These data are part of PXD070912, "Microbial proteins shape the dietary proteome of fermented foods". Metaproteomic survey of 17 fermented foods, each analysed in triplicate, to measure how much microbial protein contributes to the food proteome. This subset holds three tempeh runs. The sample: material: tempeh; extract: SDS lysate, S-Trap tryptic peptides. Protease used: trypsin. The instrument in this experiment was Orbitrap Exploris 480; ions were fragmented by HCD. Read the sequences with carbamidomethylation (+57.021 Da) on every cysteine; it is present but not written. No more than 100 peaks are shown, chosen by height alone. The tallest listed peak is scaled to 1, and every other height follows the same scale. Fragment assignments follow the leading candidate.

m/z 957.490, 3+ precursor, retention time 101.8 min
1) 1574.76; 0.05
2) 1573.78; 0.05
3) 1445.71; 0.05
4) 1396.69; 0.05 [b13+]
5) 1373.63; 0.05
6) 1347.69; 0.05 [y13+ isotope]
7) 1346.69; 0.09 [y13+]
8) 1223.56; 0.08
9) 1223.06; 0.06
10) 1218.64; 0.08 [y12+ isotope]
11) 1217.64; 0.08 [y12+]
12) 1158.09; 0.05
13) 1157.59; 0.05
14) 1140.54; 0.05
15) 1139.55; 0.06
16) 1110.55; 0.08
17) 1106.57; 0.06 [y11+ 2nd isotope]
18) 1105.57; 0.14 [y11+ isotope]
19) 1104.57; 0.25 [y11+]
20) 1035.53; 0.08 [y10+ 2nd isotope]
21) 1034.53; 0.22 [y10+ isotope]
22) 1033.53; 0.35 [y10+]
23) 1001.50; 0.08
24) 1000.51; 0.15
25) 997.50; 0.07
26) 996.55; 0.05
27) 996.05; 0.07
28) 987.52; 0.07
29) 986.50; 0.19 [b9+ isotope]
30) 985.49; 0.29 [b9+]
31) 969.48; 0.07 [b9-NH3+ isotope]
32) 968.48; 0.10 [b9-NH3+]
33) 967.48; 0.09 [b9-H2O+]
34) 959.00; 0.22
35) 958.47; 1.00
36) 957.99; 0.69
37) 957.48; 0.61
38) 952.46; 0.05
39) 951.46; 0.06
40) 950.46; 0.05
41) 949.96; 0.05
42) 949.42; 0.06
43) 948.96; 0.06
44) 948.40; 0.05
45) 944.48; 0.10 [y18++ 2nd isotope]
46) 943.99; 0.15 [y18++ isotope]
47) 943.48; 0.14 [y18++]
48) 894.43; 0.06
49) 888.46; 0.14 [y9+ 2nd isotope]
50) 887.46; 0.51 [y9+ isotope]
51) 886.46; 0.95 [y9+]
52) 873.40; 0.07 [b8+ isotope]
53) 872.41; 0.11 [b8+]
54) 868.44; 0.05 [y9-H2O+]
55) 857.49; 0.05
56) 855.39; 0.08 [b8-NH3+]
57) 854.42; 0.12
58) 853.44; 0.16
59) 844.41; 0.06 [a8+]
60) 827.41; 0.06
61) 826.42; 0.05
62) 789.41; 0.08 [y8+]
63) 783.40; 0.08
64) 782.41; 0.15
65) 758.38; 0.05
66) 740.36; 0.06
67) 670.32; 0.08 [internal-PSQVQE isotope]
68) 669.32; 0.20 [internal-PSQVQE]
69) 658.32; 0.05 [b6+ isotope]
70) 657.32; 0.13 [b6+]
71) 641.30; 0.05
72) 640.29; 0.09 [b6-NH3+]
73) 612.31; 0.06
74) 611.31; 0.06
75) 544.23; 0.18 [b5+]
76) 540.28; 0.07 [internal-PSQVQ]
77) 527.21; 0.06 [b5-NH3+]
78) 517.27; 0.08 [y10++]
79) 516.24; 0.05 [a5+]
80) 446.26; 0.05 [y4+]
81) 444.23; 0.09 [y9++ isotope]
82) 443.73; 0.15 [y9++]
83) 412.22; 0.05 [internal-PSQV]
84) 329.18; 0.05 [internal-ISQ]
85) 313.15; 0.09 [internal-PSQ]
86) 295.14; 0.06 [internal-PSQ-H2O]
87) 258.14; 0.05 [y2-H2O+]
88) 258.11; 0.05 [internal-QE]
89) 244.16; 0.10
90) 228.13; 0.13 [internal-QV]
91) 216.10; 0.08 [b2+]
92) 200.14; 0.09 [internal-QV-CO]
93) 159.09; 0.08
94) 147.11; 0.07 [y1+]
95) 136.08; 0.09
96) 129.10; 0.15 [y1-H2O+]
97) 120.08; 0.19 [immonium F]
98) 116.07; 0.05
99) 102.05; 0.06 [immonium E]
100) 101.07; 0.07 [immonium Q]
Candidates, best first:
1. SQDNVISQIPSQVQELAFPGSAQAVEK (prob. 0.99)
Chemical formula: C124H200N34O44 | Monoisotopic mass: 2869.4458 Da | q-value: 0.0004 | Cleavage: one end was not made by the enzyme | Residues whose order the peaks leave open: S1-Q2, D3-V5, S7-Q8, P10-V13, G20-Q23, A24-E26